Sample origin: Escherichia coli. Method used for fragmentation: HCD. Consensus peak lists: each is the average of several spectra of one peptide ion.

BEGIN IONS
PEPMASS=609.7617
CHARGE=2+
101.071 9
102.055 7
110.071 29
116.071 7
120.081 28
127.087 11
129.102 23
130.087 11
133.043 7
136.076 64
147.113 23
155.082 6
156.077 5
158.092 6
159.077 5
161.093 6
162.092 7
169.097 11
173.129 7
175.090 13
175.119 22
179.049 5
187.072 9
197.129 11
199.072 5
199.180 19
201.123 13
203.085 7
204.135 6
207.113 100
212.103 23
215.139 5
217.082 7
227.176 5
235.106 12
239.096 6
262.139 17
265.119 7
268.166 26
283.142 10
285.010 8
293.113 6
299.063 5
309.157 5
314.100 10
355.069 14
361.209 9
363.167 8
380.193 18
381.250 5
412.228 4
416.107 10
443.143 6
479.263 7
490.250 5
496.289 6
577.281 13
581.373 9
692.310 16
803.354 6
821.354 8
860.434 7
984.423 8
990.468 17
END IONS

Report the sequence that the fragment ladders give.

With m/z 609.7617 and charge 2+, the precursor has a neutral mass of 1217.509 Da.

y ions read from the C-terminal end; the starting point is water plus a proton (19.018):
y1 147.113: +128.095 = K
y2 262.139: +115.026 = D
y3 361.209: +99.070 = V
y4 490.250: +129.041 = E
y5 577.281: +87.031 = S
y6 692.310: +115.029 = perhaps D
y7 821.354: +129.044 = E
y8 984.423: +163.069 = Y
Last y ion to whole peptide (MH+): 234.09 = possibly A + Y, or F + S, or H + P (order not shown)

Partial sequence: [gap 234.09]YE[gap 115.029]SEVDK.

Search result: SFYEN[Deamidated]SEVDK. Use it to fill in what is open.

234.09: SF, 234.100 by calculation
115.029: N[Deamidated], 115.027 by calculation
The whole peptide comes to 1217.509 Da, against 1217.509 measured.

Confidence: almost certain
Matched peaks:
| m/z | ion |
|---|---|
| 207.113 | a2 |
| 136.076 | imm Y |
| 120.081 | imm F |
| 147.113 | y1 |
| 129.102 | y1-H2O |
| 262.139 | y2 |
| 692.310 | y6 |
| 577.281 | y5 |
| 235.106 | b2 |
| 130.087 | y1-NH3 |
| 361.209 | y3 |
| 984.423 | y8 |
| 821.354 | y7 |
| 102.055 | imm E |
| 803.354 | y7-H2O |
| 490.250 | y4 |